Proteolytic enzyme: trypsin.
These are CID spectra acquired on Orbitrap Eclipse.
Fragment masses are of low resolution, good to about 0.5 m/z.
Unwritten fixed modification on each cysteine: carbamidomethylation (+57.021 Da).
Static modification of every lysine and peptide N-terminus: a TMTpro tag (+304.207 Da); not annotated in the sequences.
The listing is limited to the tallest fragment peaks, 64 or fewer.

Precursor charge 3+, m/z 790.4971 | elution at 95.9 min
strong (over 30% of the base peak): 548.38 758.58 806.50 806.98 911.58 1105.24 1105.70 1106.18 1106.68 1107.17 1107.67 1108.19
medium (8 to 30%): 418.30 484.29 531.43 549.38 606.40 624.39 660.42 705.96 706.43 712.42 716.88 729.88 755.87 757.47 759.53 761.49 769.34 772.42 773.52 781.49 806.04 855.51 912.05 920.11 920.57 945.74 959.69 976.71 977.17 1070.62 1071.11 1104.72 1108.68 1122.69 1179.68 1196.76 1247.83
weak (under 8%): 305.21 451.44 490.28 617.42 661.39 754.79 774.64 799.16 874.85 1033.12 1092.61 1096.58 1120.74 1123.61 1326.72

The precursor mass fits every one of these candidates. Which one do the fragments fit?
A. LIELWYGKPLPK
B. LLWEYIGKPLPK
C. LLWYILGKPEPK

Option A, LIELWYGKPLPK.

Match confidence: 99%
Explained peaks: 418.30 is b1, 451.44 is y1, 531.43 is b2, 548.38 is y2, 549.38 is y2+i, 624.39 is y6^2, 660.42 is b3, 705.96 is y7^2, 758.58 is y4, 759.53 is y4+i, 773.52 is b4, 774.64 is b4+i, 799.16 is y8^2, 806.50 is b8^2, 855.51 is y9^2 or b9^2, 911.58 is b10^2, 920.11 is y10^2, 959.69 is b5, 976.71 is y11^2, 1104.72 is b6-H2O, 1122.69 is b6, 1123.61 is b6+i, 1179.68 is b7, 1247.83 is y6